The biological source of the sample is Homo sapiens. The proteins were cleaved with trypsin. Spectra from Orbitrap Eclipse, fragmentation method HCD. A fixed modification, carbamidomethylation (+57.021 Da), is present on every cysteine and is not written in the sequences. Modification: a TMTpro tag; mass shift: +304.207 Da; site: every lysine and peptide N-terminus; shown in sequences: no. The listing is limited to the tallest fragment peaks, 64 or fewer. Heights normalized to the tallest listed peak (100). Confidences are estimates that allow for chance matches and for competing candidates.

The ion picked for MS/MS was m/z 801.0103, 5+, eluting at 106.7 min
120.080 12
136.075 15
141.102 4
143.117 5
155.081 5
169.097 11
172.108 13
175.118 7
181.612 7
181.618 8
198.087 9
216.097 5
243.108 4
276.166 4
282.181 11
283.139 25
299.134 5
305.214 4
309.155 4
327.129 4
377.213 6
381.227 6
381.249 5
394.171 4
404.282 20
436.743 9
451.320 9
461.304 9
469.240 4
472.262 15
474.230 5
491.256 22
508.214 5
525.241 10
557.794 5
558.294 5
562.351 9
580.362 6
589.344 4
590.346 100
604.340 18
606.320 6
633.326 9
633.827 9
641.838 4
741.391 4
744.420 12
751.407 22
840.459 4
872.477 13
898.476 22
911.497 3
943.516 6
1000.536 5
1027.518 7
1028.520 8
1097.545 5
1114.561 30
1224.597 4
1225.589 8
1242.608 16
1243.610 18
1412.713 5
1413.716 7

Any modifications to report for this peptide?
No modifications to list.

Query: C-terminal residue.
Arginine (R)

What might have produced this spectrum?
VGEPGQAGNPALVSAYGTGLEGGTTGIQSEFFINTTR (prob. 99%)

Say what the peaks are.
{"b3": 590.346, "int. PGQ": 283.139, "y7": 898.476, "y4": 491.256, "y6": 751.407, "b1": 404.282, "y10 isotope": 1243.610, "y5": 604.340, "y10": 1242.608, "Y immonium": 136.075, "b6": 872.477, "F immonium": 120.080, "b5": 744.420, "int. PAL": 282.181, "int. PA": 169.097, "int. PGQAGN": 525.241, "a3": 562.351, "b2": 461.304, "int. QS-H2O": 198.087, "y10-NH3": 1225.589, "y8 isotope": 1028.520, "y8": 1027.518, "y12 isotope": 1413.716, "y1": 175.118, "y3": 377.213, "b7": 943.516, "y12": 1412.713, "int. PG": 155.081, "int. QS": 216.097, "int. PALV": 381.249, "b9-NH3": 1097.545, "b8": 1000.536, "y4-NH3": 474.230, "int. PA-CO": 141.102, "y10-H2O": 1224.597, "int. AGN": 243.108, "y2": 276.166, "tag ion": 305.214}